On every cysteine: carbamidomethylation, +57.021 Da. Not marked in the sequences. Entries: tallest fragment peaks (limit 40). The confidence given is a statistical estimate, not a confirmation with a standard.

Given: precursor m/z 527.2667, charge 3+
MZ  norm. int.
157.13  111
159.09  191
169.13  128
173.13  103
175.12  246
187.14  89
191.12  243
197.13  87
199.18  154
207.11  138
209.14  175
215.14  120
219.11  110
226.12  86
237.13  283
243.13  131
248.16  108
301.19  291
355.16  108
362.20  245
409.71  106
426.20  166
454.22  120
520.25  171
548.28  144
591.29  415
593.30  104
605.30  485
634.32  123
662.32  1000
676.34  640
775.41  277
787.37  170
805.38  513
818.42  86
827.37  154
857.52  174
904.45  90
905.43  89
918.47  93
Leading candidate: HVPEGAALEAGWNTK
Estimated probability: 99%
Lower-ranked matches: none in contention
PTMs: none | Chemical formula: C70H106N20O22 | Calculated mass: 1578.7791 Da | Precursor mass error: -0.5 ppm | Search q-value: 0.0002 | Observed mass: 1578.778 Da | Residues the ladder does not order: H1-V2, P3-G5, T14-K15
What each peak is:
* 159.09 = W immonium
* 169.13 = int(VP-CO)
* 197.13 = int(VP)
* 209.14 = a(2)
* 215.14 = int(LE-CO)
* 237.13 = b(2)
* 243.13 = int(LE)
* 248.16 = y(2)
* 355.16 = int(PEGA)
* 362.20 = y(3)
* 426.20 = int(PEGAA)
* 520.25 = b(5)
* 548.28 = y(4)
* 591.29 = b(6)
* 605.30 = y(5)
* 662.32 = b(7)
* 676.34 = y(6)
* 775.41 = b(8)
* 787.37 = y(7)-H2O
* 805.38 = y(7)
* 904.45 = b(9)
* 918.47 = y(8)

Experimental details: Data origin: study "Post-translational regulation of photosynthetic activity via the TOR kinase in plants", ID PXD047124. The sample under study is from Nicotiana benthamiana. Recorded for this sample: material: leaf; treatment: biotin labelling; time: 30 min; extract: streptavidin enrichment of biotinylated proteins. Enzyme: trypsin. Acquisition details: instrument Q Exactive, fragmentation HCD.